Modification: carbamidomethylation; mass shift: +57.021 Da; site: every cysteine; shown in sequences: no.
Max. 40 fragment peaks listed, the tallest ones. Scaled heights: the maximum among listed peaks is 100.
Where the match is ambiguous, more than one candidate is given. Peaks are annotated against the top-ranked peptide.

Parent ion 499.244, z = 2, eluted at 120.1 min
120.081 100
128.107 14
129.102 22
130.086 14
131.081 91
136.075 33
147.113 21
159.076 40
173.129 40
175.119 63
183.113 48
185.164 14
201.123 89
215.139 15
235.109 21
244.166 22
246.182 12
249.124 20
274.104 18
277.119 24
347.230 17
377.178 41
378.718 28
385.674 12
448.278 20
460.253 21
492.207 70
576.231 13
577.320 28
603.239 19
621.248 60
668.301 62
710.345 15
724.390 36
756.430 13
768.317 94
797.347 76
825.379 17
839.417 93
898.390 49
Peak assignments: y1 (147.113) | y2 (246.182) | y3 (347.230) | y4 (448.278) | y5 (577.320) | y6 (724.390) | y7 (839.417) | b2 (159.076) | b3 (274.104) | y1-H2O (129.102) | y1-NH3 (130.086) | a2 (131.081) | Imm-F (120.081)
ID: SADFETTVK (firm, 99%)
Elemental formula: C43H68N10O17 | Bond coverage: 7 of 8 | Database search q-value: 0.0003

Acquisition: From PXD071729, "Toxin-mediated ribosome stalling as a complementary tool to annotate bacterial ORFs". Sampled organism(s): Mycobacterium tuberculosis H37Rv. The proteins underwent trypsin digestion. MS/MS acquired on Orbitrap Eclipse.